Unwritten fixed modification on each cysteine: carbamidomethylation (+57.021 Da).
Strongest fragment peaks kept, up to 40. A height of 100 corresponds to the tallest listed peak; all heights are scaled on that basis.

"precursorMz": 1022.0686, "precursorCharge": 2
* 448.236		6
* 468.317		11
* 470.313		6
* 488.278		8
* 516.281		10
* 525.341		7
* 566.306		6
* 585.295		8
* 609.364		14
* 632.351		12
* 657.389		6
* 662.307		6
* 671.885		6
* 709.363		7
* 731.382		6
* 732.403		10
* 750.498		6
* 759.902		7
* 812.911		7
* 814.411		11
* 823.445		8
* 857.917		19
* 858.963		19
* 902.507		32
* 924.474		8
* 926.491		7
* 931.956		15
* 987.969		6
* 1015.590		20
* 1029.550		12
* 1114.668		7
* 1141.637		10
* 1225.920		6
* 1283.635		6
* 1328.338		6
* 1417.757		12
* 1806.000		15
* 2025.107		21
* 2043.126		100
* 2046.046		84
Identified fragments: 732.403 is y6 | 902.507 is y8 | 1015.590 is y9 | 1114.668 is y10 | 1417.757 is y13 | 759.902 is y14^2 | 525.341 is b5 | 1141.637 is b11 | 609.364 is b6-NH3 | 2043.126 is prec
Best candidate: AIINITGMDVLGLTNQLTR, strong
Bonds covered: 6 of 18
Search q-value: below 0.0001
Measured neutral mass: 2042.123 Da
Order not fixed by the main ion series: A1-I5, G7-D9, G12-L13, T14-R19

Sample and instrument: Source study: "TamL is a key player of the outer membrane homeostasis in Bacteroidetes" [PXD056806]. Sample species: Flavobacterium johnsoniae. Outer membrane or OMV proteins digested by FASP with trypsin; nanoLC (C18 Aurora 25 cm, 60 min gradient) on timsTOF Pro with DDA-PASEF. Conditions of this sample: medium: CYE medium. Digest: trypsin. Spectra were acquired on timsTOF Pro.